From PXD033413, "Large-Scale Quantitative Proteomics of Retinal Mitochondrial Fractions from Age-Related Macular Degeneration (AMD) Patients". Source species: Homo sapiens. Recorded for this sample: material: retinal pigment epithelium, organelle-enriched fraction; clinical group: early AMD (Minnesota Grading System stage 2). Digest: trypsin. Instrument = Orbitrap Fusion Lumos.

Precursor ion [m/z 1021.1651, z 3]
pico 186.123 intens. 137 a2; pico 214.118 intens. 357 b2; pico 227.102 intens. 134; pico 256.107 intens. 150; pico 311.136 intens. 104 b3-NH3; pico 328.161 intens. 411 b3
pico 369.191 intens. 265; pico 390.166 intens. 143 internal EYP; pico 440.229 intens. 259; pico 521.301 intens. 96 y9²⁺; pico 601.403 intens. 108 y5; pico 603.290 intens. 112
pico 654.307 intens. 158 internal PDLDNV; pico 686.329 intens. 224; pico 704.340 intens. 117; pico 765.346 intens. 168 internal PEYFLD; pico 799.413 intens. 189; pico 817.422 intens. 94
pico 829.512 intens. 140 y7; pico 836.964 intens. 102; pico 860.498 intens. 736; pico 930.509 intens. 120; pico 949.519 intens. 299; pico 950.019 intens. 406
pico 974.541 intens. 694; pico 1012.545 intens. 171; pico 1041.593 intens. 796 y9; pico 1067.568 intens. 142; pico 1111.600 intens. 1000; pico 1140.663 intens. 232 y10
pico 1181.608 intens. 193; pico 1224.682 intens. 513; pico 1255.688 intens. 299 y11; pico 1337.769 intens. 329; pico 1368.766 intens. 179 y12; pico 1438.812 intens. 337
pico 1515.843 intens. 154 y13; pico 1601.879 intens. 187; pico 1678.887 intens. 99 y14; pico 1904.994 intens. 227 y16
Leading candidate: VNNVGMSYEYPEYFLDVPDLDNVIKK
Estimated confidence: 0.90
Molecular formula: C140H209N31O44S
Monoisotopic mass: 3060.4790 Da
Precursor mass error: -1.8 ppm
Explained intensity: 36%
Protein's organism: Homo sapiens
Measured neutral mass: 3060.473 Da